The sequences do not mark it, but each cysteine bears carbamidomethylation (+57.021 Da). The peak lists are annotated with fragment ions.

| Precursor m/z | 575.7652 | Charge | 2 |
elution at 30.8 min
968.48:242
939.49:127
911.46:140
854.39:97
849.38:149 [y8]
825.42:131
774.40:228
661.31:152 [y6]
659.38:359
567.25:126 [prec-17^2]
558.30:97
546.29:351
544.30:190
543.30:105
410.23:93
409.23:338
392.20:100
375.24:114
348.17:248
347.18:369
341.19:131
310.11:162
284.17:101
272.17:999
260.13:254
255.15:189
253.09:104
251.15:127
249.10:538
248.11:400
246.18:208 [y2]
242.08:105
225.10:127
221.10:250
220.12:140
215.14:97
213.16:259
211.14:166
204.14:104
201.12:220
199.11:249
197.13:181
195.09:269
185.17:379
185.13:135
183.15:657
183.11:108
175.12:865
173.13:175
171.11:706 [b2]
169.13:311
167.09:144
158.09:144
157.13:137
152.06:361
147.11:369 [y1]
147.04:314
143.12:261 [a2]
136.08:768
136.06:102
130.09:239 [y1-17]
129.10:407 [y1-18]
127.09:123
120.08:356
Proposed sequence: VAMGMGQDDVK, very likely
Modifications: none
Elemental formula: C46H79N13O17S2
Precursor mass error: +0.0 ppm
Share of listed intensity explained: 16%
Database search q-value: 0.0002
Protein: 3-octaprenyl-4-hydroxybenzoate carboxy-lyase (ubiD, B4EWD9)
Neutral mass: 1149.516 Da
Stretches of unproven order: V1-A2, G4-M5, G6-D9

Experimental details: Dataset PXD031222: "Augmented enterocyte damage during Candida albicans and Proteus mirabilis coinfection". Organisms in this study: Candida albicans and Proteus mirabilis HI4320. Sample details: strain: HI4320; medium: KBM cell culture medium; treatment: none (unconditioned medium); time: 5 h. Peptides were produced with trypsin as the protease. MS/MS acquired on Q Exactive HF.